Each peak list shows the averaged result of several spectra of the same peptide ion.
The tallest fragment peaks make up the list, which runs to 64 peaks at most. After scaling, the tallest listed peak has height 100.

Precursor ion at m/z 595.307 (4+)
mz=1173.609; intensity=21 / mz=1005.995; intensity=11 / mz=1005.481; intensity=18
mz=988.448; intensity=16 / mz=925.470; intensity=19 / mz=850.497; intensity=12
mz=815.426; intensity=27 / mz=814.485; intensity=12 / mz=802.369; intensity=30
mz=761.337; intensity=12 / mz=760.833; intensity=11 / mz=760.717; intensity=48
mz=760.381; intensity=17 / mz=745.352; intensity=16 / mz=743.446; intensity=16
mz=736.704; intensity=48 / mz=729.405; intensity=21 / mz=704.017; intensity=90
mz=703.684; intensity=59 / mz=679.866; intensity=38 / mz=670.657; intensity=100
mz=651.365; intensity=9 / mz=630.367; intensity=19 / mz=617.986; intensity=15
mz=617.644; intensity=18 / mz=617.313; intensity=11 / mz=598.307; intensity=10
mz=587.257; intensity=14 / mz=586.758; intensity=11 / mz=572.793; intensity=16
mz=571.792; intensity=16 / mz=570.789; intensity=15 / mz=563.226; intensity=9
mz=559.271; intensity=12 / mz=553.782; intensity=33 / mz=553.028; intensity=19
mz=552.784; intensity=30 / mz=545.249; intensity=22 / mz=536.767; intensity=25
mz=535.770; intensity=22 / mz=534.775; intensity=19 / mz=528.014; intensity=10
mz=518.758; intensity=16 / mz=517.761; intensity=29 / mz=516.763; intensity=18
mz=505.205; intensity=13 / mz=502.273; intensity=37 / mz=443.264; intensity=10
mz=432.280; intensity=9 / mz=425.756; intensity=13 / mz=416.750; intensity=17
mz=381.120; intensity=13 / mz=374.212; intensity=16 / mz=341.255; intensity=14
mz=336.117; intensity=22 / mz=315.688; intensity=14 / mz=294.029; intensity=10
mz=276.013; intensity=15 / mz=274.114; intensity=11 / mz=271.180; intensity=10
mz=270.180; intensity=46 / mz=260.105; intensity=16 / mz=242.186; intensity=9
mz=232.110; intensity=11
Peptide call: VAVVC[+57.0215]GYGDVGKGC[+57.0215]AAALKQAGAR
How sure: 99%
Elemental formula: C100H168N32O31S2; Intensity explained: 62%
Annotated peaks: 232.110 = internal VC[+57.0215]-28, 242.186 = a3, 260.105 = internal VC[+57.0215], 270.180 = b3, 271.180 = b3 iso1, 315.688 = y6^2, 336.117 = internal YGD, 374.212 = y4, 381.120 = internal C[+57.0215]GY, 443.264 = y9^2, 502.273 = y5, 528.014 = y21^4, 552.784 = y22^4, 553.028 = y22^4 iso1, 598.307 = y18^3, 617.313 = y19^3, 617.644 = y19^3 iso1, 617.986 = y19^3 iso2, 630.367 = y6, 651.365 = y13^2, 670.657 = y20^3, 679.866 = y14^2, 703.684 = y21^3, 704.017 = y21^3 iso1, 729.405 = y15^2, 736.704 = y22^3, 743.446 = y7, 760.381 = y23^3, 814.485 = y8, 815.426 = y17^2, 925.470 = y19^2, 1005.481 = y20^2, 1005.995 = y20^2 iso1, 1173.609 = y12

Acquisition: The sample is from Zea mays. Precursors were fragmented using CID.